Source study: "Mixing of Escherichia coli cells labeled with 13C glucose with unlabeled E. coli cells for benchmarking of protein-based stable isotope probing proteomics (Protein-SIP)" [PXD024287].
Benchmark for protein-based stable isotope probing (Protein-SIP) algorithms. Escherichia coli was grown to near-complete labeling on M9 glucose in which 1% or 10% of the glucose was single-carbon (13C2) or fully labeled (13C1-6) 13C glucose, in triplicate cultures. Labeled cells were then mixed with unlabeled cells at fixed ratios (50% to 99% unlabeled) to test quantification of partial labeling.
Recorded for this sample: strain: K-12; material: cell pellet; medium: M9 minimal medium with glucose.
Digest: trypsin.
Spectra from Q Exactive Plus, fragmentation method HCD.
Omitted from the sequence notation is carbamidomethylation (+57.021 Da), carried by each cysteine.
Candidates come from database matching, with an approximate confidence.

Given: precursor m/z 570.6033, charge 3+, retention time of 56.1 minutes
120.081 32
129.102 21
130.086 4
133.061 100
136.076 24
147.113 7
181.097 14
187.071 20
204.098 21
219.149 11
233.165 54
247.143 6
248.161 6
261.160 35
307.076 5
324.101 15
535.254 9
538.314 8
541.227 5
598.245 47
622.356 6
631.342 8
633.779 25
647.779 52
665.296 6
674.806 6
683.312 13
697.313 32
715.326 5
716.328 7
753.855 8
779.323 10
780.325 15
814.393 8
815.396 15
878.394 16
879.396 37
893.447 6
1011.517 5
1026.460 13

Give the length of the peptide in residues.
Number of residues: 14.

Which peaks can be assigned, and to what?
133.061 y1 +N, 204.098 y2 +A, 324.101 b2 +YC, 541.227 b8(2+), 598.245 b9(2+) +N, 647.779 b10(2+) +V, 697.313 b11(2+) +V, 753.855 b12(2+) +L, 187.071 y2-17, 120.081 F immonium, 136.076 Y immonium

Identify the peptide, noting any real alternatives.
YCEKEFSHNVVLAN
Confidence: 0.99